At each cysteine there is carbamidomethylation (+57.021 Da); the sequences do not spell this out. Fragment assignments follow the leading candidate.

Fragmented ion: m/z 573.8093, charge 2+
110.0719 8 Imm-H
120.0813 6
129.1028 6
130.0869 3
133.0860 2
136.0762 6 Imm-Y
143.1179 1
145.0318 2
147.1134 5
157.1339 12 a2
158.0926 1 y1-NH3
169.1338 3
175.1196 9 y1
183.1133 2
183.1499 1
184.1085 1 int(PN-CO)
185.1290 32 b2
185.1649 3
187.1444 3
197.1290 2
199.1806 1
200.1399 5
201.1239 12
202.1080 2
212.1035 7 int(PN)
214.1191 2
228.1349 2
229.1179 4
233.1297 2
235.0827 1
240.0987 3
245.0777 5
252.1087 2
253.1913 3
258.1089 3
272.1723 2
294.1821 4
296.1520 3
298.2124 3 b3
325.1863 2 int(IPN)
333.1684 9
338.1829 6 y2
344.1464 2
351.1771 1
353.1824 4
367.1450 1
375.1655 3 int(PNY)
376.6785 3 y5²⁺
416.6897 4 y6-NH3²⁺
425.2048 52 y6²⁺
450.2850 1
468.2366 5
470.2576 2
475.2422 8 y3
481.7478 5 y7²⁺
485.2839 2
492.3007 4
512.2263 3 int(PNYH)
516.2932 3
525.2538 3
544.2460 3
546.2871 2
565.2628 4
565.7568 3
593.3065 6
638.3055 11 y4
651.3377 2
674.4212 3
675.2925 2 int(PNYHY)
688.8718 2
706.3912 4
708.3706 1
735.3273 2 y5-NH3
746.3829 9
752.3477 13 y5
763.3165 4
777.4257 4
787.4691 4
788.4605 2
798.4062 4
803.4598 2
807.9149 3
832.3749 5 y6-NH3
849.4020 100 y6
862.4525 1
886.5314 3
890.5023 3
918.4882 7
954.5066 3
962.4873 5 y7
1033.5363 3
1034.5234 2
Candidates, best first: {"LAIPNYHYR": "99%"}
Monoisotopic mass: 1145.5982 Da | Protein match: Hydroperoxide isomerase ALOXE3 (ALOXE3, Q9BYJ1) | Protein positions: 501-509 | Neutral mass: 1145.604 Da

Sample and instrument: The sample derives from Homo sapiens. Precursors were fragmented using HCD.